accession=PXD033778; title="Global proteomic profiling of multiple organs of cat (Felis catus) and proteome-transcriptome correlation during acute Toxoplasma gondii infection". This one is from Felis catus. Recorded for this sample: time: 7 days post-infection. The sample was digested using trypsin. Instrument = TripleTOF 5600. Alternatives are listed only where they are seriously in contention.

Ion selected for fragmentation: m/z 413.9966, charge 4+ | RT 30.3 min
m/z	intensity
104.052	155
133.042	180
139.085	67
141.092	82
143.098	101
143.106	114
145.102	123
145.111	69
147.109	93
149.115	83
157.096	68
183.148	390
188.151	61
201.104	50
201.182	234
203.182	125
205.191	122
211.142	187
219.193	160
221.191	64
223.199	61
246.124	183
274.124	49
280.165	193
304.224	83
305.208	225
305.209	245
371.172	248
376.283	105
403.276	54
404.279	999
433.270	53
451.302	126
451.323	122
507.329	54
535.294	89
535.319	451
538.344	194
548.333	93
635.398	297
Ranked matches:
- [iTRAQ8plex]-VMPIC[Carbamidomethyl]LPSK[iTRAQ8plex] | 99%
Chemical formula: C60[13C]14H129N17[15N]2O18S2
Calculated monoisotopic mass: 1651.9615 Da
Precursor error: -2.5 ppm
Share of listed intensity explained: 47%
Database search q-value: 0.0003
Protein match: Haptoglobin (E3UTY9)
Location: 203-211
Species: Felis catus
Neutral mass: 1651.957 Da
Order not fixed by the main ion series: P3-L6
Interpreted peaks: [(104.052, "Imm-M"), (133.042, "Imm-C(cam)"), (305.209, "intact tag"), (371.172, "int(PIC[Carbamidomethyl])"), (376.283, "a1"), (404.279, "b1"), (451.323, "y1"), (507.329, "a2"), (535.319, "b2"), (538.344, "y2"), (635.398, "y3")]